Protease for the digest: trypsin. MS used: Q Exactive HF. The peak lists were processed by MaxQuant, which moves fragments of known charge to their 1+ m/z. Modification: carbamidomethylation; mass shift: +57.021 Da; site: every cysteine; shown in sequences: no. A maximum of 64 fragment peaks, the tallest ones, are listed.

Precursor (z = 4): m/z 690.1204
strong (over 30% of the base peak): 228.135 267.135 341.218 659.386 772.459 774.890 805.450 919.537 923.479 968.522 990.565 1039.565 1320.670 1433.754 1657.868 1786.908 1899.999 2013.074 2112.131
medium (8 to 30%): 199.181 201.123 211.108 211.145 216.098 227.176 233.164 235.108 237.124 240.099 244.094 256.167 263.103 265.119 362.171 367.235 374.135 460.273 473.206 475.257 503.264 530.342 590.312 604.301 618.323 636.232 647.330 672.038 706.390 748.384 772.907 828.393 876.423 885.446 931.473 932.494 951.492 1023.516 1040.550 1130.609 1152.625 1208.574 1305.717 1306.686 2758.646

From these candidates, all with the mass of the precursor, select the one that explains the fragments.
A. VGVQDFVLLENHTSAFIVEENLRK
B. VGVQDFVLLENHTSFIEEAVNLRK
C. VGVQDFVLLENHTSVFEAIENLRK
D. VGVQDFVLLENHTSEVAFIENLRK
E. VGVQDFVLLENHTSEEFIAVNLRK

Answer: D, VGVQDFVLLENHTSEVAFIENLRK. Matched b and y ions stand at 9 for A, 8 for B, 10 for C, 13 for D and 8 for E.

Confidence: very strong
Assigned peaks:
256.167 → b3
362.171 → internal DFV
460.273 → y7²⁺
475.257 → internal DFVL
530.342 → y4
659.386 → y5
772.459 → y6
885.446 → y15-NH3²⁺
919.537 → y7
990.565 → y8
1305.717 → y11
1657.868 → y14
1786.908 → y15
1899.999 → y16
2013.074 → y17
2112.131 → y18